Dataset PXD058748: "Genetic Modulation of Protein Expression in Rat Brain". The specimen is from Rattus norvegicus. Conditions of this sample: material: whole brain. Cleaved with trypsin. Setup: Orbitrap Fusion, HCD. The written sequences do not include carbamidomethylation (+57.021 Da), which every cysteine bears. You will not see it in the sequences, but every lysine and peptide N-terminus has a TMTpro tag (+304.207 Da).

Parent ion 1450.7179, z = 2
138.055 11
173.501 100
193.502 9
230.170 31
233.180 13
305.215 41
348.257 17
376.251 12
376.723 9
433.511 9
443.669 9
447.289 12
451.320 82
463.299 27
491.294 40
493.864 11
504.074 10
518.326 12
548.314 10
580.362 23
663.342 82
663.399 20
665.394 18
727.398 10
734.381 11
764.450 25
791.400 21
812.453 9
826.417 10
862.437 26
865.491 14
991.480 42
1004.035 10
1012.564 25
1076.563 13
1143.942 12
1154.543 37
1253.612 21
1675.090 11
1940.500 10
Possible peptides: {"WGDAGAEYVVESTGNFTTMEK": "99%"}
Precursor error: +0.6 ppm
Intensity explained: 52%
Protein: glyceraldehyde-3-phosphate dehydrogenase (phosphorylating) (LOC120096209, F1M4G6)
Precursor neutral mass: 2899.421 Da
Peak annotations: 451.32: y1 +K; 580.36: y2 +E; 812.45: y4 +TM; 491.29: b1 +W; 548.31: b2 +G; 663.34: b3 +D; 734.38: b4 +A; 791.40: b5 +G; 862.44: b6 +A; 991.48: b7 +E; 1154.54: b8 +Y; 1253.61: b9 +V; 463.30: a1; 305.22: intact tag